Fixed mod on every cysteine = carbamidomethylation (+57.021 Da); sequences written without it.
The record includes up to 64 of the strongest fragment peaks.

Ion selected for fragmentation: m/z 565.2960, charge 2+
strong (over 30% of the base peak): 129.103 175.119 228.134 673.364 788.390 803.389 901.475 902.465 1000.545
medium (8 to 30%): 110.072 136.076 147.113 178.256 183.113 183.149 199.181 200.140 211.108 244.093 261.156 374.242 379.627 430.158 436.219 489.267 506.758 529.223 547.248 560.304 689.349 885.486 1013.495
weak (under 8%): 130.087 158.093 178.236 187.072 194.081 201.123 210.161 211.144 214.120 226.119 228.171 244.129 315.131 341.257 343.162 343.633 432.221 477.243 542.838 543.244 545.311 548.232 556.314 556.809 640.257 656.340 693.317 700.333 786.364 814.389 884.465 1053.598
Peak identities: 129.103: y_1-H2O, 130.087: y_1-NH3, 147.113: y_1, 200.140: a_2, 211.108: b_2-NH3, 228.134: b_2, 244.129: y_2-NH3, 261.156: y_2, 315.131: int NEA, 343.162: int VNE, 374.242: y_3, 430.158: int NEAD, 489.267: y_4, 506.758: y_9-H2O++, 560.304: y_5, 689.349: y_6, 786.364: y_7-NH3, 803.389: y_7, 902.465: y_8, 1013.495: y_9-NH3
Possible sequences:
- VQVNEADINK: 99%
PTMs: none; Elemental formula: C47H80N14O18; Mass error: -0.0 ppm; Intensity explained: 49%; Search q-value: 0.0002; Order not fixed by the main ion series: V1-Q2

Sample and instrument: Organism: Moorella thermoacetica ATCC 39073. The sample: strain: ATCC 39073. Digestion of the proteins employed trypsin. For these measurements the instrument was Orbitrap Fusion Lumos and fragmentation was done by HCD.